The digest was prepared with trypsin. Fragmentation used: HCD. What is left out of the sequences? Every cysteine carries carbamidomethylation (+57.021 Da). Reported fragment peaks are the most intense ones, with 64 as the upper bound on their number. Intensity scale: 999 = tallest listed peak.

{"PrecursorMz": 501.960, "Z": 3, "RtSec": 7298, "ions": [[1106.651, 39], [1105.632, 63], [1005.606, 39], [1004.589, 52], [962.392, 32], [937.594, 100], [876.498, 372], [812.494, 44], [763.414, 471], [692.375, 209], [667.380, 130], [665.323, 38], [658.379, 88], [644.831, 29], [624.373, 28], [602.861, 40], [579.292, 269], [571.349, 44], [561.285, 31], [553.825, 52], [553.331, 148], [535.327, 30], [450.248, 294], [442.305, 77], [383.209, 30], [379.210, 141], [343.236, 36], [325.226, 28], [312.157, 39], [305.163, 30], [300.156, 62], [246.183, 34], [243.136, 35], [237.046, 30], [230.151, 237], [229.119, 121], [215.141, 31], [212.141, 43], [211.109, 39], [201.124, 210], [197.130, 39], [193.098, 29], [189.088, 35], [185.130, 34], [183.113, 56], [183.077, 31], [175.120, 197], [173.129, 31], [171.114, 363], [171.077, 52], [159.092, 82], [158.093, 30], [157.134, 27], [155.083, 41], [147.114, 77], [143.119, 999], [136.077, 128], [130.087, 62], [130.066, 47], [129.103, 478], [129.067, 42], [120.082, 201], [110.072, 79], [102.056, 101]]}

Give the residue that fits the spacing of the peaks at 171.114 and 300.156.
The spacing comes out at 129.042. That corresponds to glutamate (E), residue mass 129.043.

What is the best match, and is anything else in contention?
1. AVEVTKLAIEAGFR 99%

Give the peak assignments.
imm E 102.06, imm F 120.08, int. AG 129.07, a2 143.12, int. LA-CO 157.13, y1-NH3 158.09, b2 171.11, int. VT-CO 173.13, y1 175.12, int. VT-H2O 183.11, int. LA 185.13, int. VT 201.12, int. VE-H2O 211.11, int. TK-H2O 212.14, int. IE-CO 215.14, int. VE 229.12, int. TK 230.15, int. IE 243.14, b3 300.16, y2-NH3 305.16, int. TKL-H2O 325.23, int. TKL 343.24, y3 379.21, int. VTKL 442.31, y4 450.25, y10²⁺ 553.33, y5-H2O 561.29, y5 579.29, y11²⁺ 602.86, y12-H2O²⁺ 658.38, y12²⁺ 667.38, y6 692.38, y7 763.41, b8 812.49, y8 876.50, y9 1004.59, y10 1105.63

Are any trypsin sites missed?
Number missed: 1, directly after K6.

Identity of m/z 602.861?
The signal at m/z 602.861 corresponds to y11²⁺, namely the last 11 residues (VTKLAIEAGFR), charge 2+.

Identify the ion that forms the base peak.
m/z 143.119 corresponds to a2, i.e. the first 2 residues (AV), charge 1+, minus CO.

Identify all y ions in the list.
y1, y3, y4, y5, y6, y7, y8, y9, y10, y11 and y12.